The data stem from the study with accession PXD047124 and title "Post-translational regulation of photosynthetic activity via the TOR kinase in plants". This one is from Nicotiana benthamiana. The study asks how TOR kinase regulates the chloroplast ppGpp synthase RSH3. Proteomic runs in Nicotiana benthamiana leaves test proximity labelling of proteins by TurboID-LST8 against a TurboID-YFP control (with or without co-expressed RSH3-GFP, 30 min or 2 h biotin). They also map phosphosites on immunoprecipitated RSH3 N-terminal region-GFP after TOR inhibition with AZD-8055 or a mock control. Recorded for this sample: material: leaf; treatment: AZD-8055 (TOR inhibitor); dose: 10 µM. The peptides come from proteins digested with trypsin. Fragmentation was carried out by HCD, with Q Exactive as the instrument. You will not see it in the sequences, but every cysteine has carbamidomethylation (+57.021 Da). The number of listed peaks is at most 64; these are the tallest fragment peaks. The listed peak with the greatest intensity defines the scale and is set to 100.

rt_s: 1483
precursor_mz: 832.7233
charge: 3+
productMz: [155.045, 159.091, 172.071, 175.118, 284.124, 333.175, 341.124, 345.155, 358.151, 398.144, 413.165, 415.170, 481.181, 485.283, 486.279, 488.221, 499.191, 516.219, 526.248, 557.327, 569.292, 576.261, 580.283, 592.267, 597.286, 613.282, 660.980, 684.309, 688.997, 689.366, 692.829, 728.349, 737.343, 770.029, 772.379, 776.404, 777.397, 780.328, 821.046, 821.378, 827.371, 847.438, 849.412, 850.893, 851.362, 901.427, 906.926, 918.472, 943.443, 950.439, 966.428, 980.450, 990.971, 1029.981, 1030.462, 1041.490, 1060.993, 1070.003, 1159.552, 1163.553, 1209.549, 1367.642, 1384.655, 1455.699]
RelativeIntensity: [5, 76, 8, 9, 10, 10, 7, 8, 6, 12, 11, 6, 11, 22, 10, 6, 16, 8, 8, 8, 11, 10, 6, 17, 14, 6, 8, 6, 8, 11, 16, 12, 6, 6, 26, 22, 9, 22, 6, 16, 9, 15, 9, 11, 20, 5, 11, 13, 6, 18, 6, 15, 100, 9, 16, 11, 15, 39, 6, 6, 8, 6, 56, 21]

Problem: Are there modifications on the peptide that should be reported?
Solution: No, nothing to report.

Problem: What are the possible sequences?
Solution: GNWGTPADELAPEKEEPVNEGEK, very strong, 99%

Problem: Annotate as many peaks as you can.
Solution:
155.045,b(2)-NH3
159.091,imm W
172.071,b(2)
284.124,int PAD
333.175,y(3)
341.124,b(3)-NH3
345.155,int WGT
358.151,b(3)
398.144,b(4)-NH3
413.165,int PADE
415.170,b(4)
488.221,a(5)
499.191,b(5)-NH3
516.219,b(5)
526.248,int PADEL
576.261,y(5)
597.286,int PADELA
613.282,int PEKEE
684.309,b(7)
692.829,y(12)^2
728.349,y(13)^2
772.379,y(7)
849.412,y(15)^2
901.427,y(8)
906.926,y(16)^2
990.971,y(18)^2
1030.462,y(9)
1041.490,y(19)^2
1060.993,y(20)-H2O^2
1070.003,y(20)^2
1209.549,b(12)
1367.642,y(12)-NH3
1384.655,y(12)
1455.699,y(13)

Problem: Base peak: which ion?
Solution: mz=990.971; ion=y(18)^2; description=the last 18 residues (PADELAPEKEEPVNEGEK), charge 2+

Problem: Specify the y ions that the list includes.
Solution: y3, y5, y7, y8, y9, y12, y13, y15, y16, y18, y19 and y20.